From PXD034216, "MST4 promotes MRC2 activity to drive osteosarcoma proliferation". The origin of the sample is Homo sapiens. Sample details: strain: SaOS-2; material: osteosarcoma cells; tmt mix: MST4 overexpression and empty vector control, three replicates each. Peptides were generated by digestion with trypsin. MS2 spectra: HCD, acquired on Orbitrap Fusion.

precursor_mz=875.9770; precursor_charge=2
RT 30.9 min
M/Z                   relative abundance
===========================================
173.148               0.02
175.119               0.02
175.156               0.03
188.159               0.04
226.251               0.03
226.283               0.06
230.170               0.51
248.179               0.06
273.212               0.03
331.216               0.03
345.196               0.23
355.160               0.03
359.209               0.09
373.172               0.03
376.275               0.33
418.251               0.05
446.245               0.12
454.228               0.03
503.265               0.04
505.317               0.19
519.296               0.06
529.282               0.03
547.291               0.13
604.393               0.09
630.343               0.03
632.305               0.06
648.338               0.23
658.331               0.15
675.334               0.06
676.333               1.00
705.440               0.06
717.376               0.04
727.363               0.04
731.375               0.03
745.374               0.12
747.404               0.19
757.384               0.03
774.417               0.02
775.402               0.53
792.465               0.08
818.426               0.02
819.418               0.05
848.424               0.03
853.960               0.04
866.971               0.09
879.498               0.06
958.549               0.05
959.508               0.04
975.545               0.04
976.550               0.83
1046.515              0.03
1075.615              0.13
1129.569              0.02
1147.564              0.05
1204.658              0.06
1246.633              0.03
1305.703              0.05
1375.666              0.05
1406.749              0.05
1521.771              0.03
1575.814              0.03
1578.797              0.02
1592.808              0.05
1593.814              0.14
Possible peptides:
* [TMT6plex]-DTTEVPSSTVEK[TMT6plex] - high
Modified residues: a TMT 6/10/11-plex tag on the N-terminus and a TMT 6/10/11-plex tag on K12 | Molecular formula: C69[13C]8H129N15[15N]2O28 | Bonds covered: 11 of 11 | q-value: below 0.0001 | Protein: Transcription intermediary factor 1-alpha (TRIM24, O15164) | Position in protein: 147-158 | Protein's organism: Homo sapiens | Neutral mass: 1749.939 Da | Residues whose order the peaks leave open: none
Peak identities: 376.275: y1 | 505.317: y2 | 792.465: y5 | 879.498: y6 | 976.550: y7 | 1075.615: y8 | 1204.658: y9 | 1305.703: y10 | 1406.749: y11 | 345.196: b1 | 446.245: b2 | 547.291: b3 | 676.333: b4 | 775.402: b5 | 1046.515: b8 | 1147.564: b9 | 1246.633: b10 | 1375.666: b11 | 529.282: b3-H2O | 757.384: b5-H2O | 418.251: a2 | 519.296: a3 | 648.338: a4 | 747.404: a5 | 866.971: prec-H2O^2 | 373.172: int. PSST | 230.170: cleaved tag